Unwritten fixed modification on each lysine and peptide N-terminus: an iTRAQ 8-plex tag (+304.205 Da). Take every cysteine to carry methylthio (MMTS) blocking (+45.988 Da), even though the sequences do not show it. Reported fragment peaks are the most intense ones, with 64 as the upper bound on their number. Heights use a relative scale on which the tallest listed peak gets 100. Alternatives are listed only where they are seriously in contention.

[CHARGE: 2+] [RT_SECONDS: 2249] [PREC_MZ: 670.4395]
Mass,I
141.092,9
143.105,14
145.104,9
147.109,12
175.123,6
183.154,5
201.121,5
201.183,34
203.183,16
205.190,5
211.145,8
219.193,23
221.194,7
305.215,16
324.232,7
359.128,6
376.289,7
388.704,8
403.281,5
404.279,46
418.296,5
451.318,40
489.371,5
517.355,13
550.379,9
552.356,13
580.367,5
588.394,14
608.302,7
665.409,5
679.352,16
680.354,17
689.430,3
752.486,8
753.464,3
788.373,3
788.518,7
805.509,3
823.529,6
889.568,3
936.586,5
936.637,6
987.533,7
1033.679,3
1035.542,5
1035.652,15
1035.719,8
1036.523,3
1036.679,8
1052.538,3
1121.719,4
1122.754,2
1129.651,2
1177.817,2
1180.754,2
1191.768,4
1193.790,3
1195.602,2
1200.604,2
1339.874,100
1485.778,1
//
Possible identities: {"VLATVTK": 0.60}
Neutral mass: 1338.864 Da
Interpreted peaks:
a1	376.289
b1	404.279
y1	451.318
a2	489.371
b2	517.355
y2	552.356
b3	588.394
y4	752.486
b5	788.518
y5-H2O	805.509
y5	823.529
b6	889.568
y6	936.586
parent	1339.874

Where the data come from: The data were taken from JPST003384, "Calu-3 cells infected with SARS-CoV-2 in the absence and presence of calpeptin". The sample analysed here came from Homo sapiens. Recorded for this sample: strain: Calu-3; material: cells. The proteins underwent trypsin digestion. Instrument: TripleTOF 5600.